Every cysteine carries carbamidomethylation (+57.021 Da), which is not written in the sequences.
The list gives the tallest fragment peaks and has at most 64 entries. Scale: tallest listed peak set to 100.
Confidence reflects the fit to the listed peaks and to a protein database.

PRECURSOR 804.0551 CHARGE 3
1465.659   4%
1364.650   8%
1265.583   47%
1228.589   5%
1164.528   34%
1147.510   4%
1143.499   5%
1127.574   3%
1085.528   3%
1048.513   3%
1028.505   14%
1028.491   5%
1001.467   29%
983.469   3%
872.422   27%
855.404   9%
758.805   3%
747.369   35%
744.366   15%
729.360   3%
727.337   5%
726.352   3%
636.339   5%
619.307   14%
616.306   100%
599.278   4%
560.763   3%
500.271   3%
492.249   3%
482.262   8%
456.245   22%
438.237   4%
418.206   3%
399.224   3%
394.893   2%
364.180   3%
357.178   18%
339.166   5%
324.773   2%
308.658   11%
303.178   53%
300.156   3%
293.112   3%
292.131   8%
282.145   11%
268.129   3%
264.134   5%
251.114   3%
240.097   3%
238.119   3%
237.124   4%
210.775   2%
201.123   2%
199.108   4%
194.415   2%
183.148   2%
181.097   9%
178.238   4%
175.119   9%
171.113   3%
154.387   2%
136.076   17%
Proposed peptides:
1. PTSAVYQPTTVTYEQQPTDQR [0.99]
Monoisotopic mass: 2409.1448 Da; Mass error: -0.6 ppm; Explained intensity: 87%; Bonds covered: 15 of 20; Measured neutral mass: 2409.143 Da; Order not shown by the fragments: P1-T2, S3-A4, P8-T10, P17-T18
Ions assigned:
1465.659   4% = ?
1364.650   8% = y11
1265.583   47% = y10
1228.589   5% = ?
1164.528   34% = y9
1147.510   4% = y9-NH3
1143.499   5% = ?
1127.574   3% = b11-H2O
1085.528   3% = ?
1048.513   3% = ?
1028.505   14% = b10-H2O
1028.491   5% = ?
1001.467   29% = y8
983.469   3% = ?
872.422   27% = y7
855.404   9% = y7-NH3
758.805   3% = ?
747.369   35% = b7
744.366   15% = y6
729.360   3% = b7-H2O
727.337   5% = y6-NH3
726.352   3% = y6-H2O
636.339   5% = ?
619.307   14% = b6
616.306   100% = y5
599.278   4% = y5-NH3
560.763   3% = ?
500.271   3% = internal-PTTVT
492.249   3% = ?
482.262   8% = ?
456.245   22% = b5
438.237   4% = b5-H2O
418.206   3% = y3
399.224   3% = internal-PTTV
394.893   2% = ?
364.180   3% = ?
357.178   18% = b4
339.166   5% = b4-H2O
324.773   2% = ?
308.658   11% = y5++
303.178   53% = y2
300.156   3% = internal-PTT
293.112   3% = internal-YE
292.131   8% = internal-YQ
282.145   11% = internal-PTT-H2O
268.129   3% = b3-H2O
264.134   5% = internal-YQ-CO
251.114   3% = ?
240.097   3% = ?
238.119   3% = ?
237.124   4% = ?
210.775   2% = ?
201.123   2% = internal-TV
199.108   4% = b2
194.415   2% = ?
183.148   2% = ?
181.097   9% = b2-H2O
178.238   4% = ?
175.119   9% = y1
171.113   3% = a2
154.387   2% = ?
136.076   17% = Y immonium

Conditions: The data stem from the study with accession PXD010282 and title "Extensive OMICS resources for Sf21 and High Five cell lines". The study covers Spodoptera frugiperda and Trichoplusia ni. Experimental condition: strain: High Five; material: cells; extract: tryptic peptides, high pH reversed-phase prefractionated; method: MaxQuant Andromeda peak list, HCD FTMS. Enzyme: trypsin. Where isotope peaks gave a fragment's charge, it was converted to its singly charged m/z.